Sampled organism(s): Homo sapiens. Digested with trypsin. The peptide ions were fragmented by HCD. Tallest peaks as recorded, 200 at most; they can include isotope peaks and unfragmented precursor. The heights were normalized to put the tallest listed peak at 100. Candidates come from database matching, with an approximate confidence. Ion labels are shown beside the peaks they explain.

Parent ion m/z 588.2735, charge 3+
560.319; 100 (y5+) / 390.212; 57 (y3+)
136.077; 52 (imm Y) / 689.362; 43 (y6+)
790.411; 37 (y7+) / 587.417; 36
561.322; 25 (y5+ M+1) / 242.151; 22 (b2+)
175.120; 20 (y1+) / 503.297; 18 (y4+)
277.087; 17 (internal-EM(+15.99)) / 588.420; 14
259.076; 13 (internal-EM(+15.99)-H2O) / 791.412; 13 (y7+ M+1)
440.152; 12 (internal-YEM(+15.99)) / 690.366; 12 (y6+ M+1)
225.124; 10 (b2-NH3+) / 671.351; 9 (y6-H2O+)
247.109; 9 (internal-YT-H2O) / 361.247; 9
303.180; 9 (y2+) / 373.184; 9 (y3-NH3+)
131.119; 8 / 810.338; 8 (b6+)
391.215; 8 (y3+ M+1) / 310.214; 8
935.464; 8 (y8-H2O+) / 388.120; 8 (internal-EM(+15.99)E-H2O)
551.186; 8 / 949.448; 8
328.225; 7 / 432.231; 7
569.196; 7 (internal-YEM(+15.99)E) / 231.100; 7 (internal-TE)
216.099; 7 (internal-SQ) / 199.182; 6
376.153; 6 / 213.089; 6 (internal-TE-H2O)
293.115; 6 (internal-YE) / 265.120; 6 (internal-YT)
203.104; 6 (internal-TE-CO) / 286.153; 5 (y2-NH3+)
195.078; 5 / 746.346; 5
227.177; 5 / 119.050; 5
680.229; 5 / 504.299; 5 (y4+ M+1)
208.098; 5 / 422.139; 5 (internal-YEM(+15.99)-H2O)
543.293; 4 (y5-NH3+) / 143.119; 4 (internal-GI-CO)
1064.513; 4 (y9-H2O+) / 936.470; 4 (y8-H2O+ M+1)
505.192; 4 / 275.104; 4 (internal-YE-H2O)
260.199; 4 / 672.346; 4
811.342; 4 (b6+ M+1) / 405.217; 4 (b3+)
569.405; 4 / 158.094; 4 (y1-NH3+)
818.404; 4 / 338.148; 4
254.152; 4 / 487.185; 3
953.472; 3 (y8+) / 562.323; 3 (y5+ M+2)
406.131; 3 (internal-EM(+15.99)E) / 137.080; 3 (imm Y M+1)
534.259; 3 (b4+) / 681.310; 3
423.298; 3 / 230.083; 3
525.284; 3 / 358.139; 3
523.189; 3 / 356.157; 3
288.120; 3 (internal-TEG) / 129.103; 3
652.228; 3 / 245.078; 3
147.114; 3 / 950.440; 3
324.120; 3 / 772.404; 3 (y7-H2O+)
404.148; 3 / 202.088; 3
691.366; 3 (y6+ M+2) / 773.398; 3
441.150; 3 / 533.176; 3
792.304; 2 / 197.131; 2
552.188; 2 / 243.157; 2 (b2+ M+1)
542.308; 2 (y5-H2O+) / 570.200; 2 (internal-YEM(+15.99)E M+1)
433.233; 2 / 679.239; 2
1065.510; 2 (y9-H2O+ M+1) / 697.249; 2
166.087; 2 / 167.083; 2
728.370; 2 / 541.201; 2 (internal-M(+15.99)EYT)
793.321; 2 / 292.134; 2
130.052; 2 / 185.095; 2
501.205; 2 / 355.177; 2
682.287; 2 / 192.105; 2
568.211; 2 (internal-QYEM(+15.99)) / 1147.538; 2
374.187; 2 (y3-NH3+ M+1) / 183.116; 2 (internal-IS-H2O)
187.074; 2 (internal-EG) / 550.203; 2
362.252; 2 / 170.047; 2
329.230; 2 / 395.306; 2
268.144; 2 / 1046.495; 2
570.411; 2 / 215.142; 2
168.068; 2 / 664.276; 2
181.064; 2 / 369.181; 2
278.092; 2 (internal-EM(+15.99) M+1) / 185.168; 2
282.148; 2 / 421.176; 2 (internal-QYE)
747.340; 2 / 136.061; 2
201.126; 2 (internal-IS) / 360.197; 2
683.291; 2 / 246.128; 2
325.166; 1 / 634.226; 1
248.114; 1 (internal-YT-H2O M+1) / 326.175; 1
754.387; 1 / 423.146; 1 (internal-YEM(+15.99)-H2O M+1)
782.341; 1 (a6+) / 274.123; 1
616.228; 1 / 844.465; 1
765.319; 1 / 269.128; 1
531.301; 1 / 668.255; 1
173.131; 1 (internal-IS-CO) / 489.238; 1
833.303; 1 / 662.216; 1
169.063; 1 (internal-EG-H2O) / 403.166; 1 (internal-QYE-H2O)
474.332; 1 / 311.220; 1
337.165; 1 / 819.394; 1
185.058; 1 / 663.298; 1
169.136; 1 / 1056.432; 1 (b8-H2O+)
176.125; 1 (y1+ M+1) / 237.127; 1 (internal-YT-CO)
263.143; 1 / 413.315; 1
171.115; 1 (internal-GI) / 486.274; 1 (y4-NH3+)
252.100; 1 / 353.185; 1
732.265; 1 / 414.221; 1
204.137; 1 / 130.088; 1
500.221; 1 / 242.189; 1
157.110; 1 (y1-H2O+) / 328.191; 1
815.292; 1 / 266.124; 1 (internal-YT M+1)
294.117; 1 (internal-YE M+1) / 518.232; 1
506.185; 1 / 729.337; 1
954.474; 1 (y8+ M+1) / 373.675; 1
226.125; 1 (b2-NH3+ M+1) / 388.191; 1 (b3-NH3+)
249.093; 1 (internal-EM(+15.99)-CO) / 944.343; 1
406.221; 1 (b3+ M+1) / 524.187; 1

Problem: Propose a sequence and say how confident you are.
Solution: IQYEM(+15.99)EYTEGISQR
Certainty: confident, 99%
Close rivals: none

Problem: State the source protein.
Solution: Mitochondrial fission factor (MFF, Q9GZY8), residues 33 to 46.

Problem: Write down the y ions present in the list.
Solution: y1, y2, y3, y4, y5, y6, y7 and y8.

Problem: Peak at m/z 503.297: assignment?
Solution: That peak, m/z 503.297, is y4+: the last 4 residues (ISQR), charge 1+.